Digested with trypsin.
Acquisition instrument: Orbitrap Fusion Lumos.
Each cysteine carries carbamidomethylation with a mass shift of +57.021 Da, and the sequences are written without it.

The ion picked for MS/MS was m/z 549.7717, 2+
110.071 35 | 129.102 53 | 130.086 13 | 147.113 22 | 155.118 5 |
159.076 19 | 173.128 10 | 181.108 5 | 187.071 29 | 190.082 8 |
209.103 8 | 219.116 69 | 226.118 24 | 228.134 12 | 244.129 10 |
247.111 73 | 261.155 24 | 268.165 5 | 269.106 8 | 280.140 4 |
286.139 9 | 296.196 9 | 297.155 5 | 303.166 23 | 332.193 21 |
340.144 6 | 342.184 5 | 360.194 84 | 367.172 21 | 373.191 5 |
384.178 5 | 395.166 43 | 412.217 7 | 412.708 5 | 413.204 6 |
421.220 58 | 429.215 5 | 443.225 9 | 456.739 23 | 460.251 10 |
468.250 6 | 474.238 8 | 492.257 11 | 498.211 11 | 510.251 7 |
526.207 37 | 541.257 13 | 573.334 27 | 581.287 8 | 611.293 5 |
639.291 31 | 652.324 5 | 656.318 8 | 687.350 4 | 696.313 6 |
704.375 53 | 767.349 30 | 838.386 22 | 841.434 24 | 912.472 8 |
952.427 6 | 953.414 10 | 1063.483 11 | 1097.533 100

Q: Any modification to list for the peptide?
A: Modifications to report: none.

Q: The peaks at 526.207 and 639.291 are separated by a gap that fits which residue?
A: The peaks are 113.084 apart, matching leucine or isoleucine (L/I) with residue mass 113.084.

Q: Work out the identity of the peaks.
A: y1 +K (147.113); y2 +N (261.155); y3 +A (332.193); y4 +Q (460.251); y5 +L (573.334); y6 +M (704.375); y7 +H (841.434); y7++ (421.220); y8 +A (912.472); y8++ (456.739); y9++ +A (492.257); b2 +DA (187.071); b4 +AH (395.166); b5 +M (526.207); b6 +L (639.291); b7 +Q (767.349); b7++ (384.178); b8 +A (838.386); b9 +N (952.427); y1-H2O (129.102); y1-NH3 (130.086); y2-NH3 (244.129); y4-NH3 (443.225); y6-NH3 (687.350); y7-NH3++ (412.708); a2 (159.076); a4 (367.172); a5 (498.211); a6 (611.293); precursor-NH3++ (541.257); AH-CO internal (181.108); AH internal (209.103); HM internal (269.106); AAH internal (280.140); AHM internal (340.144); MLQ internal (373.191); HMLQ internal (510.251); H immonium (110.071)

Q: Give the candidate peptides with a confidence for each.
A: DAAHMLQANK
Confidence in the match: 0.99
Alternative assignments: none in contention

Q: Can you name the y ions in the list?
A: y1, y2, y3, y4, y5, y6, y7, y8 and y9.